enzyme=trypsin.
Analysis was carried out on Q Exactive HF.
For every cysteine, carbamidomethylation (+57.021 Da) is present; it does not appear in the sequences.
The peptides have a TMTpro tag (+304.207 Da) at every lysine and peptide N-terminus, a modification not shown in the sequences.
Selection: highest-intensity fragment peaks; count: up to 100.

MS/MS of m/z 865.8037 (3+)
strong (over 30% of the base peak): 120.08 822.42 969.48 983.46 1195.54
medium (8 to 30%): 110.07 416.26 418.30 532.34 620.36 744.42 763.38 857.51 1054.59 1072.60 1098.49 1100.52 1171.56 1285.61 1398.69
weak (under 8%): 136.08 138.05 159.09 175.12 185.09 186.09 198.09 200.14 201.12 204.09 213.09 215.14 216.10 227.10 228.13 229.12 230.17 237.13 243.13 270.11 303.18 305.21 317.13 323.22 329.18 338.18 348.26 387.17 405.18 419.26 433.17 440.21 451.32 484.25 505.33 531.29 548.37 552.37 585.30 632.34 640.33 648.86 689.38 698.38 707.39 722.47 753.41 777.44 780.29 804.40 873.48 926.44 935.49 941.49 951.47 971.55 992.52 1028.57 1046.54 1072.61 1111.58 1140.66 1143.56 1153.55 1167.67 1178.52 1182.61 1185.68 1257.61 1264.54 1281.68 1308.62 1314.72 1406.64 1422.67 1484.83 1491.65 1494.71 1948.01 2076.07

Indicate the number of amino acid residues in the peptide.
The peptide has 21 residues.

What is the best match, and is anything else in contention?
#1 NLPDINTLEVAGDIQLTHVQT (confidence 99%)

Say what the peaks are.
y(4) 484.25
y(5) 585.30
y(6) 698.38
y(10) 1111.58
y(11) 1182.61
y(12) 1281.68
b(1) 419.26
b(2) 532.34
b(4) 744.42
b(5) 857.51
b(6) 971.55
b(7) 1072.60
b(8) 1185.68
b(9) 1314.72
b(11) 1484.83
y(3)-H2O 329.18
y(12)-H2O 2+ 632.34
b(7)-H2O 1054.59
b(8)-H2O 1167.67
imm. H 110.07
intact tag 305.21